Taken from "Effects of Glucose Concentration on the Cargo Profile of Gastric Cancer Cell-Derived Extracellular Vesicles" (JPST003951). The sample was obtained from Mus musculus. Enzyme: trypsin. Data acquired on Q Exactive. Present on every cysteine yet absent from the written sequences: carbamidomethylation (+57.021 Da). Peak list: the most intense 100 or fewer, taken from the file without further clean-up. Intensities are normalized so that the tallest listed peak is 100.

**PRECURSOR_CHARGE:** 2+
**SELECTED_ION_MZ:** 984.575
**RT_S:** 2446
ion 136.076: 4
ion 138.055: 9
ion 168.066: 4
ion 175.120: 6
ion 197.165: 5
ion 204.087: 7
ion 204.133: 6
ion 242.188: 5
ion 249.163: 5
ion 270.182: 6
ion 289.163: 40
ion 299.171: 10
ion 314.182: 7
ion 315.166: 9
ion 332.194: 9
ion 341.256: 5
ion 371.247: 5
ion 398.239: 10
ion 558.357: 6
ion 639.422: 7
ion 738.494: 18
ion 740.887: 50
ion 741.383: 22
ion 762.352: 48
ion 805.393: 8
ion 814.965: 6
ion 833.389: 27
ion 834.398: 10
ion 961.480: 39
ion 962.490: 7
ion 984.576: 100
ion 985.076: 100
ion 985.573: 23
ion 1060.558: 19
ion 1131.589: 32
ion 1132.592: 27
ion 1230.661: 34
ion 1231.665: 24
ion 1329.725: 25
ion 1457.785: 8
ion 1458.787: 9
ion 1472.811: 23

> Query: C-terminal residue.
Residue: arginine (R).

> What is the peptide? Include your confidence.
LKVGLQVVAVKAPGFGDNR
Estimated confidence: confident, 99%
Runners-up: none

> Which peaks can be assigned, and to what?
- 984.576: p++
- 985.076: p++ iso1
- 762.352: y7
- 289.163: y2
- 961.480: y9
- 1230.661: y12
- 1131.589: y11
- 833.389: y8
- 1132.592: y11 iso1
- 1329.725: y13
- 1231.665: y12 iso1
- 985.573: p++ iso2
- 1060.558: y10
- 738.494: b7
- 398.239: int VGLQ
- 299.171: int GLQ
- 834.398: y8 iso1
- 1458.787: y14 iso1
- 1457.785: y14
- 639.422: b6
- 962.490: y9 iso1
- 175.120: y1
- 270.182: int VGL
- 341.256: b3
- 242.188: b2

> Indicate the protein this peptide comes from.
60 kDa heat shock protein, mitochondrial (Hspd1, P63038), residues 291 to 309.

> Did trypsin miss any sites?
Yes; the enzyme missed 2, after K2 and K11.

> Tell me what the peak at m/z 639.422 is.
The signal at m/z 639.422 is annotated b6: the first 6 residues (LKVGLQ), charge 1+.

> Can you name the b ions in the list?
b2, b3, b6 and b7.